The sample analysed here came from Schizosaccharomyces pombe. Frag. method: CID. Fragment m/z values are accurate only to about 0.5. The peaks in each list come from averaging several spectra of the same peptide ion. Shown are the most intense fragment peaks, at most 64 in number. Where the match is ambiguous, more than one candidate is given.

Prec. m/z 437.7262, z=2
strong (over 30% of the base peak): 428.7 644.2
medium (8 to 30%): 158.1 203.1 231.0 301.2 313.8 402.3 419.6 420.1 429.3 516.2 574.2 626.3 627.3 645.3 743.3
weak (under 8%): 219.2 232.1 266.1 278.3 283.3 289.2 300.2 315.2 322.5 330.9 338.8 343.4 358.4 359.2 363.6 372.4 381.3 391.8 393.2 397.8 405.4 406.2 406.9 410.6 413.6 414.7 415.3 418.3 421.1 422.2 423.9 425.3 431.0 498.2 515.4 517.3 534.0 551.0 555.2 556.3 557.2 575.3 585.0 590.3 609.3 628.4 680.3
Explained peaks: a2 = 203.1 | b2 = 231.0 | y3 = 301.2 | y6-H2O++ = 313.8 | b3 = 359.2 | y4 = 402.3 | parent-H2O++ = 428.7 | y5-H2O = 498.2 | y5 = 516.2 | y5 isotope = 517.3 | b5 = 574.2 | b5 isotope = 575.3 | y6-H2O = 626.3 | y6-NH3 = 627.3 | y6-NH3 isotope = 628.4 | y6 = 644.2 | y6 isotope = 645.3 | y7 = 743.3
Best candidate: MVQNTPGK (confidence 0.99)
PTMs: none
Molecular formula: C36H63N11O12S
Matched intensity: 63%
Cleavages seen: 5 of 7